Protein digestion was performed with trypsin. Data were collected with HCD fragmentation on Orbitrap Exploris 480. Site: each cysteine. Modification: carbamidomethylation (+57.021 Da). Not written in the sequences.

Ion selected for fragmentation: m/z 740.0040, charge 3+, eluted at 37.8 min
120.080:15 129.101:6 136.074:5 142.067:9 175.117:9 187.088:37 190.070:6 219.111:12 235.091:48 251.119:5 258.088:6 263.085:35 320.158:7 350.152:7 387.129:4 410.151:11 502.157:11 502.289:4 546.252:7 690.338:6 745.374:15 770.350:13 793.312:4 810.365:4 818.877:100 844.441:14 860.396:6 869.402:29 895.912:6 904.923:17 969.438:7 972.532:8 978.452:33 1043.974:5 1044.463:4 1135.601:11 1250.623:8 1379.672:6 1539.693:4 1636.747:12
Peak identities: 120.08 = imm F, 136.07 = imm Y, 175.12 = y1, 219.11 = internal FA, 235.09 = a2, 258.09 = internal PC, 263.09 = b2, 320.16 = internal FAT, 350.15 = internal MFA, 387.13 = internal PCE, 410.15 = b3, 502.29 = y4, 690.34 = y11++, 770.35 = y12++, 810.37 = y13-NH3++, 818.88 = y13++, 860.40 = y14-H2O++, 869.40 = y14++, 895.91 = y15-H2O++, 904.92 = y15++, 969.44 = y16-H2O++, 978.45 = y16++, 1043.97 = y17++, 1250.62 = y10, 1379.67 = y11, 1539.69 = y12, 1636.75 = y13
Best hit: MMFATPCEEYKVNDVVER
Probability correct: 99%
Close rivals: none found
Modifications: only the fixed ones
Chemical formula: C95H148N24O31S3
Error: -0.1 ppm
Share of listed intensity explained: 75%
Bond coverage: 10 of 17
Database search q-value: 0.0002
Measured neutral mass: 2216.990 Da
Order taken from the database: E9-D14, V15-E17